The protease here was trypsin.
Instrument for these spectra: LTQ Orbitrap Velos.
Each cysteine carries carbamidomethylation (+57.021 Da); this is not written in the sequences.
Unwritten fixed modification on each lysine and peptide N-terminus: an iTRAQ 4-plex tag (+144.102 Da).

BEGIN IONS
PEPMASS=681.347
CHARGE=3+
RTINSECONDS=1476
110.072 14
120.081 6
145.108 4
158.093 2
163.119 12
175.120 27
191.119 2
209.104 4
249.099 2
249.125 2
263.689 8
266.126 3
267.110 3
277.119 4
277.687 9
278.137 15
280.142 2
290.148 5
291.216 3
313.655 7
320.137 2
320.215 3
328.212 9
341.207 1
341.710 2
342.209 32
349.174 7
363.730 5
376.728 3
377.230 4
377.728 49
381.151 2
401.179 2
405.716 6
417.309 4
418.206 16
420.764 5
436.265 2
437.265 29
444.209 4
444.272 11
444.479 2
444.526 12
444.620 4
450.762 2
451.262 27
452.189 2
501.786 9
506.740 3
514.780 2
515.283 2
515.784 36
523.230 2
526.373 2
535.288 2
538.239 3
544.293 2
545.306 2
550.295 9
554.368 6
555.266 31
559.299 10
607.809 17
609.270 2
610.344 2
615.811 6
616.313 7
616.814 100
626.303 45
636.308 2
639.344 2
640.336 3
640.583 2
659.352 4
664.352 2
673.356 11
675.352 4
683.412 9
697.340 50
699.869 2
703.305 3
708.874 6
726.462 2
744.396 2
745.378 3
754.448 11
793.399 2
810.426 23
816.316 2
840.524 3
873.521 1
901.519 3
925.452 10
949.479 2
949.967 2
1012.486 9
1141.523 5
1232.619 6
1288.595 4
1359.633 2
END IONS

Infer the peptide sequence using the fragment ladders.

The neutral mass of the precursor (m/z 681.347, 3+) is 2041.019 Da.

y series, read from the C-terminus, starting from water plus a proton (19.018):
y1 175.120: +156.102 = R
y2 290.148: +115.028 = D
y3 418.206: +128.058 = Q
y4 555.266: +137.060 = H
y5 626.303: +71.037 = A
y6 697.340: +71.037 = A
y7 810.426: +113.086 = L/I
y8 925.452: +115.026 = D
y9 1012.486: +87.034 = S
y10 1141.523: +129.037 = E
y11 1288.595: +147.072 = F
y12 1359.633: +71.038 = A
MH+ - last y ion: 682.39 = a stretch of undetermined residues

Series: b; read from: N-terminus; start: a proton (1.007):
b1 417.309: +416.302 = K(+144.10) with the terminal +144.10
b2 554.368: +137.059 = H
b3 683.412: +129.044 = E
b4 754.448: +71.036 = A
b5 901.519: +147.071 = F
b(n) 1232.619: +331.100 = a stretch of undetermined residues

The peptide in the match is KHEAFESDLAAHQDR, at 2041.022 Da by calculation. These steps cannot tell L from I.

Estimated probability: 99%
What each peak is:
175.120,y1
290.148,y2
418.206,y3
555.266,y4
278.137,y4++
626.303,y5
313.655,y5++
697.340,y6
349.174,y6++
810.426,y7
405.716,y7++
925.452,y8
1012.486,y9
1141.523,y10
1288.595,y11
1359.633,y12
417.309,b1
554.368,b2
277.687,b2++
683.412,b3
342.209,b3++
754.448,b4
377.728,b4++
901.519,b5
451.262,b5++
515.784,b6++
559.299,b7++
1232.619,b8
616.814,b8++
673.356,b9++
708.874,b10++
744.396,b11++
158.093,y1-NH3
401.179,y3-NH3
538.239,y4-NH3
793.399,y7-NH3
550.295,b7-H2O++
607.809,b8-H2O++
664.352,b9-H2O++
699.869,b10-H2O++
526.373,a2
873.521,a5
675.352,precursor-H2O+++
209.104,int AH
249.099,int HE-H2O
249.125,int FE-CO
266.126,int HQ
267.110,int HE
277.119,int FE
280.142,int AAH
381.151,int HQD
452.189,int AHQD
110.072,imm(H)
120.081,imm(F)